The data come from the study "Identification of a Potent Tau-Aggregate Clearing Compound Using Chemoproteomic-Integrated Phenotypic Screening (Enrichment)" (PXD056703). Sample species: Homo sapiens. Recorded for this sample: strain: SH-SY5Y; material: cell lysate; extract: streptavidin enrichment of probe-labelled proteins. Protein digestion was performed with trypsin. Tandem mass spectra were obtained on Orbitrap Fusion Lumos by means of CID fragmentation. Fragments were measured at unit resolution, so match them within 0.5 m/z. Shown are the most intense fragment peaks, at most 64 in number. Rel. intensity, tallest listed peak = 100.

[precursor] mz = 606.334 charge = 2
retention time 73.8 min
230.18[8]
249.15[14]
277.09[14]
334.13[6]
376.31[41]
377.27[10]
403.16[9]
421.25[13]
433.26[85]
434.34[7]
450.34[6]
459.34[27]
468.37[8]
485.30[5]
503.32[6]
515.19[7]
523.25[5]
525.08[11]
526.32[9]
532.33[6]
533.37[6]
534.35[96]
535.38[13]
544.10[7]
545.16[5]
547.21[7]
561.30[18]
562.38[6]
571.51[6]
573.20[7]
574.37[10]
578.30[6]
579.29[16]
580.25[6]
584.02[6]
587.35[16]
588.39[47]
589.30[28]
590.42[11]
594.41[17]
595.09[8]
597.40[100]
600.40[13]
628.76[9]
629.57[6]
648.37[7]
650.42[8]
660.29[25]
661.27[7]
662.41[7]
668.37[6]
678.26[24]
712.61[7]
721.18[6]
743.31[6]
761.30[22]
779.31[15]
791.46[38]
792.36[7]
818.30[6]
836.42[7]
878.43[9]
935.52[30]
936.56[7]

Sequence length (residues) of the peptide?
A total of 9 residues.

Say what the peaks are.
y1: 376.31
y2: 433.26
y3: 534.35
y5: 791.46
y6: 878.43
y7: 935.52
y7 2+: 468.37
y8 2+: 525.08
b2: 277.09
b3: 334.13
b4: 421.25
b6: 678.26
b7: 779.31
b8: 836.42
y4-H2O: 587.35
y4-NH3: 588.39
b4-H2O: 403.16
b6-H2O: 660.29
b7-H2O: 761.30
b8-H2O: 818.30
a2: 249.15
a5: 579.29
parent-H2O 2+: 597.40
y1 13C: 377.27
y2 13C: 434.34
y3 13C: 535.38
b6-H2O 13C: 661.27
y5 13C: 792.36
y7 13C: 936.56

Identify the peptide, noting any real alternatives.
YLGSWATGK(+229.16) [secure]

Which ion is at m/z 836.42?
Identity of m/z 836.42: b8 - the first 8 residues (YLGSWATG), charge 1+.